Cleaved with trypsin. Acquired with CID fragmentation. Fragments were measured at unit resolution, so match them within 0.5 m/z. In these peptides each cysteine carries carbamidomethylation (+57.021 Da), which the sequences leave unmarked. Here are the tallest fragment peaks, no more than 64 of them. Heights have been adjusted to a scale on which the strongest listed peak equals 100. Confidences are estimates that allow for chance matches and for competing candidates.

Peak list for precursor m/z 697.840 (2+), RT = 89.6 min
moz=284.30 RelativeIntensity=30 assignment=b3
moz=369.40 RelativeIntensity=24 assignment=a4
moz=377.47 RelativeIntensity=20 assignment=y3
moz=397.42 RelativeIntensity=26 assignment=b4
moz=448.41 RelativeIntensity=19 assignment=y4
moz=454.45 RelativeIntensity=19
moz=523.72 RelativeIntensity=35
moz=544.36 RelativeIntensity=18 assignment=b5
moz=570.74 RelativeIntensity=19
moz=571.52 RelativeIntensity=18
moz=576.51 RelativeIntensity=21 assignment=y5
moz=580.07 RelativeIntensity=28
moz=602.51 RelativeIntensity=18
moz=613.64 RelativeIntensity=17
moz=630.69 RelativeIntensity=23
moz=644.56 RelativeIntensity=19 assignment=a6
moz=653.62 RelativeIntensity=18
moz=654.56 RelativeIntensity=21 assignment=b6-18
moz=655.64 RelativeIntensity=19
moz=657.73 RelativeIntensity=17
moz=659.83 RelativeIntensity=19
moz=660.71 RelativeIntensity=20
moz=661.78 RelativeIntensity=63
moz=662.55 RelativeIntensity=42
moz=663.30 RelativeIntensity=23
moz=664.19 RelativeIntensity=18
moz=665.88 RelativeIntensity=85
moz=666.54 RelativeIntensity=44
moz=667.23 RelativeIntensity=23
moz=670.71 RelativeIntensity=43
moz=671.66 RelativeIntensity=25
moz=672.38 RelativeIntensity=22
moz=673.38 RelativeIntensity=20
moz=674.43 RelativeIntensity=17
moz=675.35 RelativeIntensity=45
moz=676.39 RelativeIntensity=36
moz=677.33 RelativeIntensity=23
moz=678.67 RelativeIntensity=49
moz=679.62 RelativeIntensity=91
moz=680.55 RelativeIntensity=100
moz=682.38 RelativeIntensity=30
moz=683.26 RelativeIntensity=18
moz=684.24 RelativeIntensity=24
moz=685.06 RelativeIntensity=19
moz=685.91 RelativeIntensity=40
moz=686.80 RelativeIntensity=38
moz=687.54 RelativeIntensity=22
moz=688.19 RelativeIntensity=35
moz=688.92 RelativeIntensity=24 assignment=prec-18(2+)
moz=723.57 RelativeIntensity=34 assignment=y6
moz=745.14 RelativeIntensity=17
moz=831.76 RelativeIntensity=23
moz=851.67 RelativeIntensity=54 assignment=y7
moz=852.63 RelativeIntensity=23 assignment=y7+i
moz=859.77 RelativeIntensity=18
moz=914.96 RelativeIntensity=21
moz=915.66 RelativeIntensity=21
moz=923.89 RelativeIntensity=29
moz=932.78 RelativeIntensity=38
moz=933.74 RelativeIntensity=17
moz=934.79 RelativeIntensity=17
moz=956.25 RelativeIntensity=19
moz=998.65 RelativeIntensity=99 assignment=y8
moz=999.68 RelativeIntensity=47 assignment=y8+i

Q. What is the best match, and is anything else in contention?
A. PADIFQM[+15.9949]QATTR 99%

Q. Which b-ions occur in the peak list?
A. b3, b4 and b5.

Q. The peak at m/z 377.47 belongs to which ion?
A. mz=377.47; ion=y3; description=the last 3 residues (TTR), charge 1+

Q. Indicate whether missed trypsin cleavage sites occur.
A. No.

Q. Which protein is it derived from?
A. Fibulin-5 (FBLN5, Q9UBX5), residues 362 to 373.